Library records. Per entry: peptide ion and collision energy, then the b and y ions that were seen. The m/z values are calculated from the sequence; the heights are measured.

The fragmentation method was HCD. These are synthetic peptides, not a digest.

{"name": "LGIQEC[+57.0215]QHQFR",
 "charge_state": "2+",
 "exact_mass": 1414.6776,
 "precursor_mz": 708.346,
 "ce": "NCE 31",
 "mz": [171.113, 175.119, 284.197, 322.187, 412.255, 438.201, 450.246, 502.722, 541.298, 566.751, 587.305, 623.293, 651.804, 701.329, 715.363, 829.387, 875.394, 966.446, 1004.437, 1094.505, 1132.495, 1302.601],
 "relInt": [1882, 2942, 1542, 3850, 1181, 909, 5444, 968, 820, 3557, 6738, 2595, 5366, 312, 3274, 198, 8848, 952, 10000, 880, 6694, 356],
 "label": ["b(2)", "y(1)", "b(3)", "y(2)", "b(4)", "y(6) 2+", "y(3)", "y(7) 2+", "b(5)", "y(8) 2+", "y(4)", "y(9) 2+", "y(10) 2+", "b(6)", "y(5)", "b(7)", "y(6)", "b(8)", "y(7)", "b(9)", "y(8)", "y(10)"]}

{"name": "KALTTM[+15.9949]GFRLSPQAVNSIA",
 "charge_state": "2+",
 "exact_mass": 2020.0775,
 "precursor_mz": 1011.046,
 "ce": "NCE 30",
 "mz": [313.223, 611.834, 724.390, 759.909, 799.431, 809.443, 866.464, 909.980, 911.480, 966.522, 1222.661],
 "relInt": [3174, 1027, 3352, 9688, 1942, 8413, 9048, 10000, 1115, 6904, 3022],
 "label": ["b(3)", "b(11) 2+", "b(13) 2+", "b(14) 2+", "y(8)", "b(15) 2+", "b(16) 2+", "b(17) 2+", "y(17) 2+", "b(18) 2+", "b(11)"]}

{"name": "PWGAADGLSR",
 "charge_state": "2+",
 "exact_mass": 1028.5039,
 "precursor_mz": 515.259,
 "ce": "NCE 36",
 "mz": [175.119, 262.151, 284.139, 341.161, 375.235, 412.198, 432.257, 547.283, 618.321, 689.358, 746.379, 932.458],
 "relInt": [891, 313, 1670, 745, 73, 229, 5137, 667, 1499, 1158, 10000, 4834],
 "label": ["y(1)", "y(2)", "b(2)", "b(3)", "y(3)", "b(4)", "y(4)", "y(5)", "y(6)", "y(7)", "y(8)", "y(9)"]}

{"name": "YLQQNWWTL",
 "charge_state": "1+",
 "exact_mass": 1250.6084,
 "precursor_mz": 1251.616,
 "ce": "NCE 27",
 "mz": [277.155, 405.213, 419.229, 533.272, 605.308, 647.315, 833.394, 847.410, 975.468, 1019.473, 1120.521],
 "relInt": [1149, 2725, 974, 2336, 673, 5425, 10000, 628, 802, 4292, 1470],
 "label": ["b(2)", "b(3)", "y(3)", "b(4)", "y(4)", "b(5)", "b(6)", "y(6)", "y(7)", "b(7)", "b(8)"]}

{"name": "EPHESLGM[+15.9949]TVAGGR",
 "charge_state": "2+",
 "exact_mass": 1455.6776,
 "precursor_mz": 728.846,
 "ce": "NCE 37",
 "mz": [360.199, 364.162, 459.267, 493.204, 560.315, 615.798, 664.325, 764.372, 964.488, 1093.531],
 "relInt": [7034, 8457, 10000, 6116, 5968, 9861, 7691, 6875, 9690, 8362],
 "label": ["y(4)", "b(3)", "y(5)", "b(4)", "y(6)", "y(12) 2+", "y(13) 2+", "y(8)", "y(10)", "y(11)"]}

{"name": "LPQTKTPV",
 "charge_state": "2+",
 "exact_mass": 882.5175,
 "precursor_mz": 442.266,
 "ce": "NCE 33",
 "mz": [118.086, 211.144, 215.139, 316.187, 335.200, 337.198, 339.203, 383.727, 385.724, 440.250, 444.282, 545.329, 568.345, 669.393, 673.388, 770.441],
 "relInt": [133, 649, 6616, 1059, 26, 104, 154, 70, 10000, 174, 396, 1366, 254, 386, 1085, 491],
 "label": ["y(1)", "b(2)", "y(2)", "y(3)", "b(6) 2+", "y(6) 2+", "b(3)", "b(7) 2+", "y(7) 2+", "b(4)", "y(4)", "y(5)", "b(5)", "b(6)", "y(6)", "y(7)"]}

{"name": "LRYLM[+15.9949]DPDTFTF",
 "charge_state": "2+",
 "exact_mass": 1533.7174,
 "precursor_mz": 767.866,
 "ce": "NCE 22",
 "mz": [166.086, 267.134, 270.192, 414.202, 433.256, 510.745, 515.250, 546.340, 561.268, 630.277, 634.803, 685.326, 693.375, 727.330, 808.402, 842.357, 905.455, 989.392, 1020.482, 1121.530, 1265.539, 1268.598, 1369.646],
 "relInt": [1069, 6577, 490, 942, 124, 153, 249, 435, 1986, 35, 2590, 10000, 1320, 1317, 2466, 494, 114, 181, 1187, 2517, 249, 4893, 469],
 "label": ["y(1)", "y(2)", "b(2)", "y(3)", "b(3)", "b(8) 2+", "y(4)", "b(4)", "b(9) 2+", "y(5)", "b(10) 2+", "b(11) 2+", "b(5)", "y(6)", "b(6)", "y(7)", "b(7)", "y(8)", "b(8)", "b(9)", "y(10)", "b(10)", "b(11)"]}

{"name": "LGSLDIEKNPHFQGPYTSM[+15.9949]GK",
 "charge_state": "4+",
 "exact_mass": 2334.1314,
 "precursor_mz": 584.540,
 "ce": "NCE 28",
 "mz": [147.113, 171.113, 204.134, 219.604, 258.145, 270.128, 351.170, 400.186, 402.216, 428.697, 438.202, 451.238, 486.256, 493.925, 512.932, 536.593, 539.249, 545.283, 566.261, 599.340, 602.820, 617.302, 633.320, 634.790, 655.644, 676.354, 683.316, 693.339, 702.313, 711.342, 722.349, 730.349, 740.338, 741.356, 768.894, 799.365, 804.385, 856.387, 868.907, 898.952, 925.449, 982.962, 984.445, 1131.514],
 "relInt": [103, 1007, 190, 33, 276, 95, 167, 421, 77, 106, 649, 39, 428, 124, 269, 88, 1185, 86, 242, 74, 213, 372, 125, 276, 561, 91, 454, 563, 490, 101, 2642, 96, 417, 10000, 1644, 284, 403, 593, 490, 165, 221, 321, 248, 165],
 "label": ["y(1)", "b(2)", "y(2)", "y(4) 2+", "b(3)", "y(5) 2+", "y(3)", "y(7) 2+", "b(11) 3+", "y(8) 2+", "y(4)", "b(12) 3+", "b(5)", "b(13) 3+", "b(14) 3+", "y(14) 3+", "y(5)", "b(15) 3+", "y(10) 2+", "b(6)", "b(11) 2+", "y(16) 3+", "b(17) 3+", "y(11) 2+", "y(17) 3+", "b(12) 2+", "y(12) 2+", "y(18) 3+", "y(6)", "b(19) 3+", "y(19) 3+", "b(20) 3+", "y(13) 2+", "y(20) 3+", "b(14) 2+", "y(7)", "y(14) 2+", "y(8)", "y(15) 2+", "b(16) 2+", "y(16) 2+", "y(17) 2+", "y(9)", "y(10)"]}

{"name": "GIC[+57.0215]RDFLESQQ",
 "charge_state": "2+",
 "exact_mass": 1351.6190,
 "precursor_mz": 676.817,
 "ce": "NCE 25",
 "mz": [147.076, 171.113, 275.135, 331.143, 362.167, 431.716, 487.245, 491.210, 496.237, 539.753, 591.764, 602.271, 603.782, 604.294, 749.340, 751.362, 862.424, 866.389, 991.467, 1022.490, 1078.499, 1182.521, 1206.557],
 "relInt": [5996, 279, 1466, 179, 3254, 204, 480, 1290, 1395, 991, 80, 515, 1149, 1270, 2163, 77, 5962, 42, 10000, 277, 3521, 522, 5054],
 "label": ["y(1)", "b(2)", "y(2)", "b(3)", "y(3)", "b(7) 2+", "b(4)", "y(4)", "b(8) 2+", "b(9) 2+", "y(9) 2+", "b(5)", "b(10) 2+", "y(5)", "b(6)", "y(6)", "b(7)", "y(7)", "b(8)", "y(8)", "b(9)", "y(9)", "b(10)"]}

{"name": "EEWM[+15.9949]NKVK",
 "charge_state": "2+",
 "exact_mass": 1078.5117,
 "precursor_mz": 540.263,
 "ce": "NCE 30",
 "mz": [147.113, 246.181, 259.092, 318.181, 374.276, 411.221, 445.172, 475.742, 488.319, 592.207, 635.354, 706.250, 821.434, 933.413, 950.476],
 "relInt": [10000, 3896, 4165, 185, 1687, 9570, 982, 3293, 5581, 313, 5615, 211, 9907, 2413, 555],
 "label": ["y(1)", "y(2)", "b(2)", "y(5) 2+", "y(3)", "y(6) 2+", "b(3)", "y(7) 2+", "y(4)", "b(4)", "y(5)", "b(5)", "y(6)", "b(7)", "y(7)"]}

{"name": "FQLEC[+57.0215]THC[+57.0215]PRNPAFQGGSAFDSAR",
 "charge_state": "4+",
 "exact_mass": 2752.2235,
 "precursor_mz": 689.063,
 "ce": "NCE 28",
 "mz": [175.119, 246.156, 276.134, 298.145, 333.188, 333.664, 377.180, 405.691, 448.215, 481.880, 498.231, 514.231, 537.910, 571.765, 586.933, 595.283, 629.619, 648.626, 666.321, 667.633, 722.316, 753.353, 770.843, 806.361, 810.374, 839.408, 867.396, 869.392, 879.896, 943.925, 972.436, 995.454, 1000.946, 1044.462, 1079.981],
 "relInt": [702, 291, 879, 806, 2300, 250, 577, 136, 3989, 306, 370, 335, 611, 241, 176, 6982, 518, 621, 3110, 215, 3281, 2008, 426, 10000, 1909, 539, 5996, 761, 6094, 2299, 826, 682, 880, 525, 375],
 "label": ["y(1)", "y(2)", "b(2)", "y(5) 2+", "y(3)", "y(6) 2+", "y(7) 2+", "y(8) 2+", "y(4)", "b(11) 3+", "y(10) 2+", "b(12) 3+", "b(13) 3+", "y(11) 2+", "b(14) 3+", "y(5)", "b(15) 3+", "b(16) 3+", "y(6)", "b(17) 3+", "b(11) 2+", "y(7)", "b(12) 2+", "b(13) 2+", "y(8)", "y(16) 2+", "y(9)", "y(23) 3+", "b(14) 2+", "b(15) 2+", "b(16) 2+", "y(10)", "b(17) 2+", "b(18) 2+", "b(19) 2+"]}

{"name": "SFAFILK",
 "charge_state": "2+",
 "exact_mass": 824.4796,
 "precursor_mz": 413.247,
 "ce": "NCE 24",
 "mz": [147.113, 235.108, 260.197, 296.197, 306.145, 369.731, 373.281, 453.213, 520.349, 566.297, 591.386, 738.455],
 "relInt": [499, 2793, 754, 170, 530, 670, 352, 143, 1411, 87, 10000, 682],
 "label": ["y(1)", "b(2)", "y(2)", "y(5) 2+", "b(3)", "y(6) 2+", "y(3)", "b(4)", "y(4)", "b(5)", "y(5)", "y(6)"]}